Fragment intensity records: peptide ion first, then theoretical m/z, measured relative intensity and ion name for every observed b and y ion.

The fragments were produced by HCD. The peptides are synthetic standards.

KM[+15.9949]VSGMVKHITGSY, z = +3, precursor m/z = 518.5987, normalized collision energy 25
182.081 (288)(y1) 269.113 (81)(y2)
276.138 (11)(b2) 326.135 (30)(y3)
403.214 (9)(y7 2+) 427.182 (32)(y4)
452.748 (11)(y8 2+) 507.765 (26)(b9 2+)
518.268 (369)(y9 2+) 519.260 (999)(b5)
540.266 (9)(y5) 564.307 (103)(b10 2+)
590.295 (11)(y11 2+) 614.831 (87)(b11 2+)
639.829 (20)(y12 2+) 643.341 (99)(b12 2+)
650.300 (32)(b6) 677.325 (18)(y6)
686.857 (313)(b13 2+) 713.347 (68)(y13 2+)
749.368 (15)(b7) 805.420 (22)(y7)
904.489 (7)(y8)

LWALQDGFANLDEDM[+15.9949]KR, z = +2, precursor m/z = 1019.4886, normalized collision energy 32
175.119 (209)(y1) 300.171 (664)(b2)
371.208 (999)(b3) 450.249 (157)(y3)
484.292 (109)(b4) 565.276 (31)(y4)
612.350 (48)(b5) 656.304 (53)(y11 2+)
694.319 (218)(y5) 713.817 (37)(y12 2+)
727.377 (118)(b6) 777.846 (54)(y13 2+)
809.346 (195)(y6) 834.388 (161)(y14 2+)
869.907 (209)(y15 2+) 922.430 (166)(y7)
931.467 (100)(b8) 1002.504 (94)(b9)
1036.473 (198)(y8) 1107.510 (275)(y9)
1254.578 (102)(y10) 1311.600 (285)(y11)
1426.627 (276)(y12) 1473.701 (38)(b13)
1554.685 (128)(y13)

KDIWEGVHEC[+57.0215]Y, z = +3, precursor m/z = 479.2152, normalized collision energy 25
182.081 (461)(y1) 244.129 (35)(b2)
272.150 (111)(b4 2+) 336.671 (60)(b5 2+)
342.112 (17)(y2) 357.213 (101)(b3)
365.182 (14)(b6 2+) 382.655 (33)(y6 2+)
447.177 (7)(y7 2+) 483.246 (79)(b8 2+)
543.293 (226)(b4) 547.767 (200)(b9 2+)
596.758 (7)(y9 2+) 608.213 (42)(y4)
627.782 (999)(b10 2+) 672.335 (39)(b5)
707.282 (27)(y5) 729.357 (29)(b6)
764.303 (188)(y6) 828.425 (27)(b7)
893.346 (20)(y7) 965.484 (9)(b8)
1094.526 (9)(b9)

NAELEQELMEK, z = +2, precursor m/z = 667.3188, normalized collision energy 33
147.113 (210)(y1) 186.087 (999)(b2)
276.155 (219)(y2) 315.130 (817)(b3)
389.194 (15)(y6 2+) 407.196 (386)(y3)
428.214 (73)(b4) 520.280 (307)(y4)
557.257 (32)(b5) 649.323 (226)(y5)
777.381 (325)(y6) 814.358 (31)(b7)
906.424 (589)(y7) 1019.508 (668)(y8)
1148.550 (445)(y9) 1219.588 (46)(y10)

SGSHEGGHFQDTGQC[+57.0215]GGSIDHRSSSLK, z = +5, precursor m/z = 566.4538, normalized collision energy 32
145.061 (36)(b2) 147.113 (181)(y1)
260.197 (25)(y2) 339.201 (25)(y6 2+)
369.152 (63)(b4) 375.152 (57)(b8 2+)
407.730 (375)(y7 2+) 414.171 (63)(b12 3+)
415.218 (47)(y12 3+) 448.686 (51)(b9 2+)
465.244 (75)(y8 2+) 468.561 (131)(y13 3+)
498.194 (66)(b5) 512.715 (125)(b10 2+)
521.786 (99)(y9 2+) 529.208 (33)(b15 3+)
565.302 (202)(y10 2+) 570.229 (381)(b11 2+)
593.812 (540)(y11 2+) 612.237 (121)(b7)
620.753 (237)(b12 2+) 622.323 (999)(y12 2+)
649.263 (441)(b13 2+) 702.338 (574)(y13 2+)
713.293 (301)(b14 2+) 749.296 (86)(b8)
814.453 (90)(y7) 895.400 (39)(y25 3+)
896.365 (50)(b9) 929.480 (45)(y8)

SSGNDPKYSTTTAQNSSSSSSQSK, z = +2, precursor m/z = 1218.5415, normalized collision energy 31
234.145 (44)(y2) 449.235 (81)(y4)
461.163 (35)(b5) 536.267 (52)(y5)
623.299 (63)(y6) 686.310 (32)(b7)
710.332 (82)(y7) 797.364 (61)(y8)
849.374 (84)(b8) 884.396 (83)(y9)
936.406 (36)(b9) 988.464 (999)(y19 2+)
998.439 (90)(y10) 1126.497 (83)(y11)
1197.534 (55)(y12) 1239.549 (39)(b12)
1298.582 (76)(y13) 1399.630 (74)(y14)
1500.677 (57)(y15) 1587.709 (132)(y16)

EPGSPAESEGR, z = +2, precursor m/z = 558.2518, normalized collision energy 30
175.119 (12)(y1) 227.103 (3)(b2)
232.140 (60)(y2) 361.183 (31)(y3)
371.156 (15)(b4) 373.177 (447)(y7 2+)
416.693 (27)(y8 2+) 448.215 (153)(y4)
493.731 (69)(y10 2+) 577.258 (197)(y5)
648.295 (111)(y6) 745.348 (999)(y7)
832.380 (20)(y8) 889.401 (126)(y9)
986.454 (3)(y10)

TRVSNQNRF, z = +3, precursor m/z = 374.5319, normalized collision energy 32
166.086 (557)(y1) 258.156 (999)(b2)
322.187 (484)(y2) 357.224 (503)(b3)
436.230 (958)(y3) 444.257 (522)(b4)
558.299 (583)(b5) 564.289 (426)(y4)

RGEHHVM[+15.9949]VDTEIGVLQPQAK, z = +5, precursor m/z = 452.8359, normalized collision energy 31
147.113 (280)(y1) 218.150 (144)(y2)
222.134 (82)(y4 2+) 309.149 (119)(b5 2+)
342.706 (47)(y6 2+) 343.172 (62)(b3)
358.683 (111)(b6 2+) 359.835 (36)(b9 3+)
432.201 (393)(b7 2+) 443.261 (999)(y4)
474.226 (52)(b12 3+) 480.231 (117)(b4)
481.735 (168)(b8 2+) 539.248 (376)(b9 2+)
589.772 (203)(b10 2+) 617.290 (111)(b5)
654.294 (699)(b11 2+) 684.404 (130)(y6)
710.836 (138)(b12 2+) 716.359 (172)(b6)
739.346 (335)(b13 2+) 840.494 (50)(y8)

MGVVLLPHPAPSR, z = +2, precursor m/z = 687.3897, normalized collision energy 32
175.119 (21)(y1) 189.069 (87)(b2)
288.138 (215)(b3) 332.680 (35)(y6 2+)
359.204 (107)(y3) 381.206 (69)(y7 2+)
387.206 (102)(b4) 430.241 (13)(y4)
437.748 (31)(y8 2+) 494.290 (25)(y9 2+)
500.290 (120)(b5) 527.294 (245)(y5)
543.825 (46)(y10 2+) 593.359 (7)(y11 2+)
613.374 (28)(b6) 621.870 (18)(y12 2+)
664.353 (51)(y6) 761.405 (999)(y7)
847.486 (18)(b8) 874.489 (222)(y8)
987.573 (194)(y9) 1015.576 (12)(b10)
1086.642 (74)(y10) 1242.732 (13)(y12)

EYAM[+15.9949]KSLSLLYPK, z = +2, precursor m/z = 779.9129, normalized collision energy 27
147.113 (117)(y1) 244.166 (999)(y2)
407.229 (190)(y3) 633.860 (135)(y11 2+)
720.429 (119)(y6) 920.545 (243)(y8)
1048.640 (113)(y9) 1152.597 (100)(b10)
1195.676 (71)(y10) 1266.713 (70)(y11)
1315.660 (180)(b11)

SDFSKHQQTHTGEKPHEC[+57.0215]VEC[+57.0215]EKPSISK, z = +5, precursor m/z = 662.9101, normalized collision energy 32
147.113 (377)(y1) 203.066 (289)(b2)
234.145 (310)(y2) 266.160 (140)(y5 2+)
330.208 (122)(y6 2+) 347.229 (60)(y3)
350.135 (66)(b3) 434.261 (79)(y4)
474.745 (78)(y8 2+) 479.723 (91)(b8 2+)
530.246 (99)(b9 2+) 531.314 (999)(y5)
567.264 (159)(y14 3+) 598.776 (185)(b10 2+)
609.962 (103)(y15 3+) 615.959 (102)(b16 3+)
649.300 (118)(b11 2+) 668.815 (100)(y11 2+)
671.984 (138)(y17 3+) 705.666 (240)(y18 3+)
733.337 (172)(y12 2+) 742.332 (186)(b13 2+)
745.340 (239)(b19 3+) 751.353 (156)(y19 3+)
788.354 (266)(b20 3+) 806.379 (131)(b14 2+)
841.697 (107)(b21 3+) 850.393 (135)(y14 2+)
884.712 (268)(b22 3+) 916.094 (116)(y23 3+)

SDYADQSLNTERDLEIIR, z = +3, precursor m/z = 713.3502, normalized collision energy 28
175.119 (47)(y1) 203.066 (133)(b2)
366.130 (210)(b3) 401.287 (35)(y3)
437.167 (27)(b4) 572.820 (33)(y9 2+)
629.841 (138)(y10 2+) 643.414 (26)(y5)
686.383 (131)(y11 2+) 729.899 (403)(y12 2+)
793.928 (423)(y13 2+) 851.442 (999)(y14 2+)
886.961 (815)(y15 2+) 968.492 (373)(y16 2+)

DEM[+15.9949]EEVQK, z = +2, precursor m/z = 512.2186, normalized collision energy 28
147.113 (456)(y1) 245.077 (528)(b2)
275.171 (250)(y2) 374.240 (232)(y3)
390.184 (387)(y6 2+) 392.112 (216)(b3)
454.705 (81)(y7 2+) 503.282 (244)(y4)
521.155 (88)(b4) 632.325 (719)(y5)
650.197 (169)(b5) 749.266 (90)(b6)
779.360 (999)(y6) 877.324 (29)(b7)